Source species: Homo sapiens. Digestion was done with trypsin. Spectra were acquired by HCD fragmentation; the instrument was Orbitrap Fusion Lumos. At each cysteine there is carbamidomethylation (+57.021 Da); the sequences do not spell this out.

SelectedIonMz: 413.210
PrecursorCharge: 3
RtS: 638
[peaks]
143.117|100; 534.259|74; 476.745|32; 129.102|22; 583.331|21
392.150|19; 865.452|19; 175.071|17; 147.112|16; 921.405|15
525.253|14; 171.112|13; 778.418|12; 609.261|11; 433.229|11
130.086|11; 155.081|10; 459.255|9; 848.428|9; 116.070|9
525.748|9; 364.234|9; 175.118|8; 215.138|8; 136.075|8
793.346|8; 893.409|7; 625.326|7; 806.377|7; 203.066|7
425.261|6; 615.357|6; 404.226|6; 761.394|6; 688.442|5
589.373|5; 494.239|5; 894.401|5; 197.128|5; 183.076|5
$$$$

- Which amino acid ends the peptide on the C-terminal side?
  Lysine, symbol K.

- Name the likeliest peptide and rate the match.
  * GIDSSYRPSQK (99%)

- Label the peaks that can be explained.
  * 129.102 = y1-H2O
* 130.086 = y1-NH3
* 136.075 = imm Y
* 143.117 = a2
* 147.112 = y1
* 171.112 = b2
* 175.071 = internal SS
* 203.066 = internal DS
* 433.229 = y7++
* 459.255 = y4
* 476.745 = y8++
* 525.253 = y9-H2O++
* 525.748 = y9-NH3++
* 534.259 = y9++
* 615.357 = y5
* 761.394 = y6-NH3
* 778.418 = y6
* 848.428 = y7-NH3
* 865.452 = y7

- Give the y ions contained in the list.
  y1, y4, y5, y6, y7, y8 and y9.